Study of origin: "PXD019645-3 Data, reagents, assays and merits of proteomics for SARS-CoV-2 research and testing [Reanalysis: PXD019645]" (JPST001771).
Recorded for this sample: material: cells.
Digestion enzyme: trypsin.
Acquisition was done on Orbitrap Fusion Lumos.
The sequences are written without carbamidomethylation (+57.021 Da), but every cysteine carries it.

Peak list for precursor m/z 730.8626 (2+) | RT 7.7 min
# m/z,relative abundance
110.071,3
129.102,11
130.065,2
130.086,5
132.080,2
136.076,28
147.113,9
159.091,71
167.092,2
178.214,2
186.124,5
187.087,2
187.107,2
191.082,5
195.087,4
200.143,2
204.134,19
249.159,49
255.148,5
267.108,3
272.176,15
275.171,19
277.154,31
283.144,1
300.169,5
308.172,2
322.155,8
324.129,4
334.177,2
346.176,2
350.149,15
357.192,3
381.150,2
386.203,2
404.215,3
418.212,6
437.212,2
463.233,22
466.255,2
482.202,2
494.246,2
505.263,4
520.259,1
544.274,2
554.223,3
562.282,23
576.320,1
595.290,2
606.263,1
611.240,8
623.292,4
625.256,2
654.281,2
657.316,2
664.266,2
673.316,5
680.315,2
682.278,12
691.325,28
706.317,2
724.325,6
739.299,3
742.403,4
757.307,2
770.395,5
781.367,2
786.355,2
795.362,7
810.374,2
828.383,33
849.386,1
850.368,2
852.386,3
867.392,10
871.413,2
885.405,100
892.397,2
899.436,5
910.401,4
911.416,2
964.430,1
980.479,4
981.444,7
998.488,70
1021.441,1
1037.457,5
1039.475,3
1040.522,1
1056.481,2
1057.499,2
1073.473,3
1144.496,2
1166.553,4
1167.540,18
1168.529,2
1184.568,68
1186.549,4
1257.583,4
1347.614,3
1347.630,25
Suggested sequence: IYWLGHEGTEAGK
ID confidence: 99%
Modifications: none
Calculated monoisotopic mass: 1459.7096 Da
Explained intensity: 84%
Backbone bonds with an ion: 12 of 12
Precursor neutral mass: 1459.711 Da
Order taken from the database: none
What each peak is:
* 147.113 = y(1)
* 204.134 = y(2)
* 275.171 = y(3)
* 404.215 = y(4)
* 505.263 = y(5)
* 562.282 = y(6)
* 691.325 = y(7)
* 828.383 = y(8)
* 885.405 = y(9)
* 998.488 = y(10)
* 1184.568 = y(11)
* 1347.630 = y(12)
* 277.154 = b(2)
* 463.233 = b(3)
* 576.320 = b(4)
* 770.395 = b(6)
* 899.436 = b(7)
* 1057.499 = b(9)
* 1186.549 = b(10)
* 1257.583 = b(11)
* 129.102 = y(1)-H2O
* 130.086 = y(1)-NH3
* 186.124 = y(2)-H2O
* 187.107 = y(2)-NH3
* 386.203 = y(4)-H2O
* 544.274 = y(6)-H2O
* 673.316 = y(7)-H2O
* 810.374 = y(8)-H2O
* 867.392 = y(9)-H2O
* 980.479 = y(10)-H2O
* 1166.553 = y(11)-H2O
* 1167.540 = y(11)-NH3
* 249.159 = a(2)
* 742.403 = a(6)
* 167.092 = internal-GH-CO
* 195.087 = internal-GH
* 267.108 = internal-HE
* 272.176 = internal-WL-CO
* 300.169 = internal-WL
* 308.172 = internal-LGH
* 322.155 = internal-YW-CO
* 324.129 = internal-GHE
* 350.149 = internal-YW
* 357.192 = internal-WLG
* 381.150 = internal-GHEG
* 437.212 = internal-LGHE
* 110.071 = H immonium
* 136.076 = Y immonium
* 159.091 = W immonium